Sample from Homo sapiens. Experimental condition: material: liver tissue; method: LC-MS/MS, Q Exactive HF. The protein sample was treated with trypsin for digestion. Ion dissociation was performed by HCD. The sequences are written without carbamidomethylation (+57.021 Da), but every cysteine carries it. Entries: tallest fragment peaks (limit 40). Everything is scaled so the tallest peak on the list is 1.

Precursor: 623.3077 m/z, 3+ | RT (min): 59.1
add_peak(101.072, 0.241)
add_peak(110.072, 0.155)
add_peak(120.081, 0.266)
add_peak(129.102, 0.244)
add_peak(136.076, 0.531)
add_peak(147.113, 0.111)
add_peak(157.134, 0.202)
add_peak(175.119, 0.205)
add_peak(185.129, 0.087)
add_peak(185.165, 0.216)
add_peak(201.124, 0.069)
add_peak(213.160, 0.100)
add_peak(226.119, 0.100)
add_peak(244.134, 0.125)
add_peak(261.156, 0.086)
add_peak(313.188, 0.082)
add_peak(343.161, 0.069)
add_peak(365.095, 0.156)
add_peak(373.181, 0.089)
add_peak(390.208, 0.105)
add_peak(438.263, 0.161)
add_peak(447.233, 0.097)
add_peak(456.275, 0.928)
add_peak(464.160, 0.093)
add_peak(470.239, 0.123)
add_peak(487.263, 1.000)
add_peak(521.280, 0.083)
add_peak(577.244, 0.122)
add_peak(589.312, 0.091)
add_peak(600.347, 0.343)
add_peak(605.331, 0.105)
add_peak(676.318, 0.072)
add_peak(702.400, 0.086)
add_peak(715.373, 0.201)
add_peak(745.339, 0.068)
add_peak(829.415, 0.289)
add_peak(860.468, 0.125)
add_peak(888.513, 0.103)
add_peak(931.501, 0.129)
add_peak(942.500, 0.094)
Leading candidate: LVCGM(ox)VSYLNDLPSQR [very high, 99%]
Formula: C79H130N22O26S2
Error: +2.4 ppm
Matched intensity: 56%
From protein: Peroxisomal acyl-coenzyme A oxidase 1 (ACOX1, Q15067)
Taxon: Homo sapiens
Peak annotations:
add_peak(101.072, 0.241) immonium Q
add_peak(110.072, 0.155) ?
add_peak(120.081, 0.266) ?
add_peak(129.102, 0.244) ?
add_peak(136.076, 0.531) immonium Y
add_peak(147.113, 0.111) ?
add_peak(157.134, 0.202) ?
add_peak(175.119, 0.205) y1+
add_peak(185.129, 0.087) ?
add_peak(185.165, 0.216) a2+
add_peak(201.124, 0.069) ?
add_peak(213.160, 0.100) b2+
add_peak(226.119, 0.100) ?
add_peak(244.134, 0.125) y4++
add_peak(261.156, 0.086) ?
add_peak(313.188, 0.082) ?
add_peak(343.161, 0.069) internal LND
add_peak(365.095, 0.156) internal CGM(ox)
add_peak(373.181, 0.089) y3-NH3+
add_peak(390.208, 0.105) y3+
add_peak(438.263, 0.161) ?
add_peak(447.233, 0.097) ?
add_peak(456.275, 0.928) ?
add_peak(464.160, 0.093) internal VCGM(ox)
add_peak(470.239, 0.123) y4-NH3+
add_peak(487.263, 1.000) y4+
add_peak(521.280, 0.083) ?
add_peak(577.244, 0.122) b5+
add_peak(589.312, 0.091) ?
add_peak(600.347, 0.343) y5+
add_peak(605.331, 0.105) ?
add_peak(676.318, 0.072) b6+
add_peak(702.400, 0.086) ?
add_peak(715.373, 0.201) y6+
add_peak(745.339, 0.068) b7-H2O+
add_peak(829.415, 0.289) y7+
add_peak(860.468, 0.125) ?
add_peak(888.513, 0.103) ?
add_peak(931.501, 0.129) ?
add_peak(942.500, 0.094) y8+